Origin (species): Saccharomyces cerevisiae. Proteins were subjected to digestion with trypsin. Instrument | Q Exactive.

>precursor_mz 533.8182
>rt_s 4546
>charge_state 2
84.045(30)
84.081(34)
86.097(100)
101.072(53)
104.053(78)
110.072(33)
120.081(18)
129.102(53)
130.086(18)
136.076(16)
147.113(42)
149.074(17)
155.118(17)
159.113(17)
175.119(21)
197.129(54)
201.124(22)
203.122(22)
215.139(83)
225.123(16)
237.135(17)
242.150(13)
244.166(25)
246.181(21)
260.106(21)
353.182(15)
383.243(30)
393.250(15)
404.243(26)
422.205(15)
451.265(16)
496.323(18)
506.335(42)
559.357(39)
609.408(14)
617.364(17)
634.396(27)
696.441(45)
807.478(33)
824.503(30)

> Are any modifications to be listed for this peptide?
Negative.

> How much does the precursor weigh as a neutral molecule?
1065.622 Da = 2 × (m/z − 1.00728).

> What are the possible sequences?
1) EIQSLIHVK: 99%

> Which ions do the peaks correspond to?
147.113 y1+ +K, 246.181 y2+ +V, 383.243 y3+ +H, 496.323 y4+ +I, 609.408 y5+ +L, 696.441 y6+ +S, 824.503 y7+ +Q, 129.102 y1-H2O+, 130.086 y1-NH3+, 807.478 y7-NH3+, 404.243 y7-NH3++, 225.123 b2-H2O+, 353.182 b3-H2O+, 215.139 a2+, 201.124 internal-SL, 237.135 internal-HV, 242.150 internal-IQ, 451.265 internal-SLIH, 84.045 imm. E-H2O, 84.081 imm. K-NH3, 86.097 imm. L/I, 101.072 imm. Q, 110.072 imm. H

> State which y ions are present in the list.
y1, y2, y3, y4, y5, y6 and y7.